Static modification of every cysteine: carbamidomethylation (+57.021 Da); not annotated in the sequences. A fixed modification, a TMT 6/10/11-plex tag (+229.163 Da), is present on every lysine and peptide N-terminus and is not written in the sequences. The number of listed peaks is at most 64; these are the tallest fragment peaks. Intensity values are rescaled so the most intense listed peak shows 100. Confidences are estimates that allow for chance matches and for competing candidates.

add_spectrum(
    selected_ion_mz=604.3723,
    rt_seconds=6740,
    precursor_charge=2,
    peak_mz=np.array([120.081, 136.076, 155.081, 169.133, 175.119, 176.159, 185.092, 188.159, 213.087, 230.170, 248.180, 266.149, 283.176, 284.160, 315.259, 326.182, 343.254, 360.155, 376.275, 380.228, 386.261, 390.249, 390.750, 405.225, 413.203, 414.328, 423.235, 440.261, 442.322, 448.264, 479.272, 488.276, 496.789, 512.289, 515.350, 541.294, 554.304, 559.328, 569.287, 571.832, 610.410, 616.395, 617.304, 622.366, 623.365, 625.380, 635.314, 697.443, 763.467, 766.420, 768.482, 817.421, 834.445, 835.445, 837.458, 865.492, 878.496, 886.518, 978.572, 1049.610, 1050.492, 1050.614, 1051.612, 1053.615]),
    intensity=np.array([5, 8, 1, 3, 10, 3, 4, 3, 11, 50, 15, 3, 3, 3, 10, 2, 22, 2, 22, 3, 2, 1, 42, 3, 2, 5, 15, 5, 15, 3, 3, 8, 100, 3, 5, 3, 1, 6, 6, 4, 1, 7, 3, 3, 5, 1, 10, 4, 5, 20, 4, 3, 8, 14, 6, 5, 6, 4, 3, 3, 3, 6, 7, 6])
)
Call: LVPASAPPAR
Estimated probability: 0.99
Modified residues: only the fixed ones
Formula: C52[13C]4H95N14[15N]O14
Calculated monoisotopic mass: 1206.7287 Da
Error: +1.1 ppm
Explained intensity: 31%
Cleavages seen: 6 of 9
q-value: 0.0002
Taxon: Homo sapiens
Identified fragments: 175.12 = y1, 230.17 = tag ion, 266.15 = int. APP, 315.26 = a1, 326.18 = y3-NH3, 343.25 = b1, 414.33 = a2, 423.24 = y4-NH3, 440.26 = y4, 442.32 = b2, 610.41 = b4, 697.44 = b5, 766.42 = y8, 768.48 = b6, 865.49 = y9

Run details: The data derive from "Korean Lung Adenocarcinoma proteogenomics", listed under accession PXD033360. The sample was obtained from Homo sapiens. Sample conditions: material: lung tissue; clinical group: never-smoker lung adenocarcinoma without EGFR or ALK alteration; extract: tryptic peptides, high-pH reversed-phase fraction, global proteome; fraction: 10. Proteins were digested with trypsin. Instrument: Q Exactive (fragmentation by HCD).